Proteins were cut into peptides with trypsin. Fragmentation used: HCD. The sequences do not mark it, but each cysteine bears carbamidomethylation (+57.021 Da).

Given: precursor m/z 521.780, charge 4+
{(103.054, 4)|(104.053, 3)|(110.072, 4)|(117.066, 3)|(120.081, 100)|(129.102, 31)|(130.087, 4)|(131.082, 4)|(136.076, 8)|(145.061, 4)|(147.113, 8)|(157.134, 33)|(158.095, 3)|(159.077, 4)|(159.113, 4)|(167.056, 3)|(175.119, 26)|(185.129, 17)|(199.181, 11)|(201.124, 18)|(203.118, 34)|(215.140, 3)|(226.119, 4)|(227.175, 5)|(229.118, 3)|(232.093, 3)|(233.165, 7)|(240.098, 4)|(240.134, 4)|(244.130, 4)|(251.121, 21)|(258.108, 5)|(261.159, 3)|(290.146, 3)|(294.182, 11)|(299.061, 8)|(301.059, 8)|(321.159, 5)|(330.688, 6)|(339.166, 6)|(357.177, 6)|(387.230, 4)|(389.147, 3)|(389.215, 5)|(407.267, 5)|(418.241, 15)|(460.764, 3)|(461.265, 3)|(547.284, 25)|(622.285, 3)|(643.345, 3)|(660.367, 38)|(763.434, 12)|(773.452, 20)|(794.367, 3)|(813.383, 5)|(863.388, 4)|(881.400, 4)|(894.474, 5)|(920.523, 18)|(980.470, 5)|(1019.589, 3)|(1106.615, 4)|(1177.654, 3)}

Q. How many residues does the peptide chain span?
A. Its length is 19 residues.

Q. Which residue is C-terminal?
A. R (arginine).

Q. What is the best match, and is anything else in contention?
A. LASGSFDKTASVFLLEKDR
Confidence in the match: confident, 99%

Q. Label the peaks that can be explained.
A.
int. SG-CO 117.066
imm. F 120.081
int. AS-CO 131.082
int. SG 145.061
a2 157.134
y1-NH3 158.095
int. AS 159.077
y1 175.119
b2 185.129
int. LL-CO 199.181
int. LL 227.175
int. SGS 232.093
int. FL-CO 233.165
int. DK 244.130
int. FL 261.159
y2 290.146
y5++ 330.688
y6++ 387.230
y3 418.241
y7++ 460.764
y7++ isotope 461.265
y4 547.284
y5-NH3 643.345
y5 660.367
y6 773.452
y7 920.523
y8 1019.589
y9 1106.615
y10 1177.654